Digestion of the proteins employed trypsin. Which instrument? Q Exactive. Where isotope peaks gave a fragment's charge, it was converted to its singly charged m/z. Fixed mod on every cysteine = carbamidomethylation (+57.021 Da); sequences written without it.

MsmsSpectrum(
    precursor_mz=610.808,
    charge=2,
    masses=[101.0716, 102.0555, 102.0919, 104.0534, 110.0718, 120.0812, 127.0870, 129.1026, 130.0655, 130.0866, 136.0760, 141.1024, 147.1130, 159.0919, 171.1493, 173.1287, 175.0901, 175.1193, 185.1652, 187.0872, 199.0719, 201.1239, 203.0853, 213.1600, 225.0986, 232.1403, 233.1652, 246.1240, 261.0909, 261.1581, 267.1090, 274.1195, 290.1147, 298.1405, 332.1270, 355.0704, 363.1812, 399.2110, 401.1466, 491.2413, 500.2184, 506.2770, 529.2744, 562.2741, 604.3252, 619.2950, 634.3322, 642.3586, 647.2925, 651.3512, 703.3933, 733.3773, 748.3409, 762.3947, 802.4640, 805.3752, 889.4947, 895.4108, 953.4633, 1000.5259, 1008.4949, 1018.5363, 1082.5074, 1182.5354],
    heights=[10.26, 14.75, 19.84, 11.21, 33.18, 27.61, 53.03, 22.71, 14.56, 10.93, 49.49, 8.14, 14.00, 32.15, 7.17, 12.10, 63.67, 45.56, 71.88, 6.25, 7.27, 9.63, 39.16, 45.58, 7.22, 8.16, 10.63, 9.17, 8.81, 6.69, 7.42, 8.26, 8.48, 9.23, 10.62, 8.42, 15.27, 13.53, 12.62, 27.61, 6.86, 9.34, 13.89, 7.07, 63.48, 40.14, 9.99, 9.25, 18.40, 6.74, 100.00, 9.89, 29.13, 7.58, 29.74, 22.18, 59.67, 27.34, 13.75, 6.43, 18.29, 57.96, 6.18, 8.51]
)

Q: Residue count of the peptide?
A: Peptide length = 11 residues.

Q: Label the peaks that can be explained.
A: 175.1193 -> y1 +R, 232.1403 -> y2 +G, 363.1812 -> y3 +M, 491.2413 -> y4 +Q, 604.3252 -> y5 +L, 703.3933 -> y6 +V, 802.4640 -> y7 +V, 889.4947 -> y8 +S, 1018.5363 -> y9 +E, 203.0853 -> b2 +AM, 332.1270 -> b3 +E, 1000.5259 -> y9-H2O, 401.1466 -> b4-H2O, 500.2184 -> b5-H2O, 175.0901 -> a2, 185.1652 -> int VL-CO, 213.1600 -> int VL, 261.0909 -> int ME, 101.0716 -> imm Q, 102.0555 -> imm E, 104.0534 -> imm M

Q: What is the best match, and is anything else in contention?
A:
  AMESVVLQMGR, 99%

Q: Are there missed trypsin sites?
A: Missed cleavages: none.